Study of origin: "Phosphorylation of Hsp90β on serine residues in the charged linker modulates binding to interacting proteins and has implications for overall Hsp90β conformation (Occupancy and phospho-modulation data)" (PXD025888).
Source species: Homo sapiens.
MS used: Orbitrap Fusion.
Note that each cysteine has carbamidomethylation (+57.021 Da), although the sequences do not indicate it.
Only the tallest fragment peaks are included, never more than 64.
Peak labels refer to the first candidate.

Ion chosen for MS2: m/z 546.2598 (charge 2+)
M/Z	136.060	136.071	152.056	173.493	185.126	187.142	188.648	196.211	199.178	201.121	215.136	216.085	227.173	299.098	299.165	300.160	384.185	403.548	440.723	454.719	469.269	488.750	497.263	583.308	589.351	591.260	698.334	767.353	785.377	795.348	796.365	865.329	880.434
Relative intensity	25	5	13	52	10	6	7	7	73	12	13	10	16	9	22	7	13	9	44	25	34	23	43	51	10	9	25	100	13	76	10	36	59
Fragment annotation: y1 (185.13), y2 (299.17), y4 (469.27), y5 (583.31), y6 (698.33), y7 (865.33), b2 (227.17), y7-H3PO4 (767.35), y7-H3PO4 2+ (384.19), y8-H3PO4 (880.43), y8-H3PO4 2+ (440.72), a2 (199.18), parent-H3PO4 2+ (497.26)
Proposed peptides:
- LLS(+79.97)DNGINR(+10.01) [99%]
Modifications: phosphorylation on S3 and a heavy SILAC label on R9
Monoisotopic mass: 1090.5048 Da
Matched intensity: 61%
Observed mass: 1090.505 Da